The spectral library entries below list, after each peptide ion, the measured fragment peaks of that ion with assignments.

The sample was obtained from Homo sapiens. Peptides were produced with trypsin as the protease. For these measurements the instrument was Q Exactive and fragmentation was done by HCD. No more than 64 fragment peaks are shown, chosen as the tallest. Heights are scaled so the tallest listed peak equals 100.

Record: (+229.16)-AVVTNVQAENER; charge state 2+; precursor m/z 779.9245
132.598 3
135.768 3
175.119 49 y1
185.092 4
188.160 9
209.279 4
211.361 4
216.097 9 internal TN
219.182 4
223.072 5
224.101 5
226.119 6
228.134 5 internal VQ
230.170 86 whole tag
273.212 34 a1
301.207 100 b1
315.165 6 internal VTN
342.177 5 internal NVQ
348.716 6
362.117 5
372.281 29 a2
372.912 5
399.291 5
400.275 83 b2
401.177 10 y3-NH3
418.204 27 y3
477.814 5
499.344 53 b3
542.749 5
557.537 6
589.780 5
600.392 22 b4
618.287 8 y5
710.402 7
714.438 44 b5
771.412 8 parent-NH3++
813.501 32 b6
845.405 7 y7
884.216 6
941.557 20 b7
952.298 6
1060.503 29 y9
1159.563 22 y10
1160.573 25 y10 isotope
1242.104 7
1258.631 11 y11
1259.643 22
1306.202 6
1330.682 9
1384.698 9
1386.694 8
1401.713 20
1402.713 94
1403.713 96
1427.733 7
Posterior probability: 99%